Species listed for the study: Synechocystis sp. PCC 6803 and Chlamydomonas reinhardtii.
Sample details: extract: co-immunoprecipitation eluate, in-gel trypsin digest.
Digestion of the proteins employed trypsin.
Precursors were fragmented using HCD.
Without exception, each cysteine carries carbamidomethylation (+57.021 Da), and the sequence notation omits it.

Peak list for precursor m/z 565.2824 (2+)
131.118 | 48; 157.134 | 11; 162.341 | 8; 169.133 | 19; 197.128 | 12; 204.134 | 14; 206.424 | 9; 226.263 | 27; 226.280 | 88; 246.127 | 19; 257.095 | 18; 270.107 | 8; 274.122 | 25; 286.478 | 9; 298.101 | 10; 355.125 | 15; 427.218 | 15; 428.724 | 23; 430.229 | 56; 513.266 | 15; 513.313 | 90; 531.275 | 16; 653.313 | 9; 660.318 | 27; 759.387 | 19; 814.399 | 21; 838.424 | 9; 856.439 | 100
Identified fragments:
204.134	y2+ +GK
430.229	y4+ +PE
531.275	y5+ +T
660.318	y6+ +E
759.387	y7+ +V
856.439	y8+ +P
428.724	y8++
274.122	b2+ +IC
513.266	y5-H2O+
838.424	y8-H2O+
246.127	a2+
169.133	internal PV-CO
197.128	internal PV
427.218	internal PVET
653.313	internal PVETPE
Suggested sequence: ICPVETPEGK (confidence 0.99)
Mods: only the fixed ones; Monoisotopic mass: 1128.5485 Da; Precursor mass error: +1.5 ppm; Explained intensity: 51%; Bond coverage: 6 of 9; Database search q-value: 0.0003; Source protein: DNA-directed RNA polymerase subunit beta N-terminal section (rpoB1, Q8HTL6); Species: Chlamydomonas reinhardtii